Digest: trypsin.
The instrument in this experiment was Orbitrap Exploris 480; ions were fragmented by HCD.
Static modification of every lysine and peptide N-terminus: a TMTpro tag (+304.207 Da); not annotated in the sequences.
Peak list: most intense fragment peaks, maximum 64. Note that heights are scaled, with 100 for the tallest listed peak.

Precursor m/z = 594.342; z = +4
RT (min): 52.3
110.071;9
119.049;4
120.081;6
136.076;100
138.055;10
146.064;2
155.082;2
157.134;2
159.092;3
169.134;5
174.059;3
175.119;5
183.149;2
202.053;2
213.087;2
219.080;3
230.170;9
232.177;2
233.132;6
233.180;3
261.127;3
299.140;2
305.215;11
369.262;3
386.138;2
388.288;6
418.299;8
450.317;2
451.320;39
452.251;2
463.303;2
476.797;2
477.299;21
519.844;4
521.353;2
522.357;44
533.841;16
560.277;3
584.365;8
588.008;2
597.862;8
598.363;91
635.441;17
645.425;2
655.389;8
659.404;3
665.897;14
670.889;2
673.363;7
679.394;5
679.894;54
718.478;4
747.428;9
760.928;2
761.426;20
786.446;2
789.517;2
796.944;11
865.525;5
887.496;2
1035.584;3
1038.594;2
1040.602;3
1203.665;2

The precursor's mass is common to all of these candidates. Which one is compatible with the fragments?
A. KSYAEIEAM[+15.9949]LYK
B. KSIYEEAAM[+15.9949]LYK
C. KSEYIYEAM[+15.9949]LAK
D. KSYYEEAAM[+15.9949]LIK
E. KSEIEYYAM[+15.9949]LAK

E; KSEIEYYAM[+15.9949]LAK. b and y ions matched: 2 for A, 3 for B, 7 for C, 2 for D and 10 for E.

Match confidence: 99%
Interpreted peaks:
136.076 → imm. Y
219.080 → int. AM[+15.9949]
233.132 → int. M[+15.9949]L-CO
261.127 → int. M[+15.9949]L
305.215 → intact tag
369.262 → b1^2+
451.320 → y1
477.299 → b3^2+
522.357 → y2
533.841 → b4^2+
598.363 → b5^2+
635.441 → y3
670.889 → b6-H2O^2+
679.894 → b6^2+
718.478 → y4-CH4SO
761.426 → b7^2+
789.517 → y5-CH4SO
796.944 → b8^2+